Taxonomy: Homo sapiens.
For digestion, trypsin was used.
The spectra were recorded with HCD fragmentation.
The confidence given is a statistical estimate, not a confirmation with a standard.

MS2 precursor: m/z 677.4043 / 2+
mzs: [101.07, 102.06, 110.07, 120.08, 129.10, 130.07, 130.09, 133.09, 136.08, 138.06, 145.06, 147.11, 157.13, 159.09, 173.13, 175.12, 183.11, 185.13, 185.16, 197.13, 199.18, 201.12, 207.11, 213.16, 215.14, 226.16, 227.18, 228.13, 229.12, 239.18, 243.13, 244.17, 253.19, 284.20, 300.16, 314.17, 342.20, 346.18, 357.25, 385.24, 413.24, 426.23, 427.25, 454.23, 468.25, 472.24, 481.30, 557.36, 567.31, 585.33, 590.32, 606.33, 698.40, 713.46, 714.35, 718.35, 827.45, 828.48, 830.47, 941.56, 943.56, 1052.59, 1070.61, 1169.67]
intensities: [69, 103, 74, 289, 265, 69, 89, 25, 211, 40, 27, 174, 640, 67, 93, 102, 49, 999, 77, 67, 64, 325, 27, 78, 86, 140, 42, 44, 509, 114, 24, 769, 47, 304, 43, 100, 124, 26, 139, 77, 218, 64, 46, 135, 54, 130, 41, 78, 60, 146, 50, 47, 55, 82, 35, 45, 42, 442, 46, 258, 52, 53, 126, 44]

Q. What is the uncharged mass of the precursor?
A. Computed: 1352.794 Da. Method: (m/z − 1.00728) × 2.

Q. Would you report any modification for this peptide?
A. Yes, the peptide has deamidation on N6.

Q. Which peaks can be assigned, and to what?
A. imm E (102.06), y1-H2O (129.10), y1-NH3 (130.09), y1 (147.11), a2 (157.13), internal SL-CO (173.13), internal SL-H2O (183.11), b2 (185.13), internal LV-CO (185.16), internal LI-CO (199.18), internal SL (201.12), internal LV (213.16), internal EL-CO (215.14), y2-H2O (226.16), internal LI (227.18), internal VE (229.12), internal EL (243.13), y2 (244.17), b3 (284.20), internal LVE (342.20), y3 (357.25), a4 (385.24), b4 (413.24), y5 (557.36), y7 (713.46), y8 (828.48), y9 (941.56), y10-H2O (1052.59), y10 (1070.61), y11 (1169.67)

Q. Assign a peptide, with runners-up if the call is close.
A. ALVELN(deam)GVSLIPK
Reliability: secure
Could also be: none in contention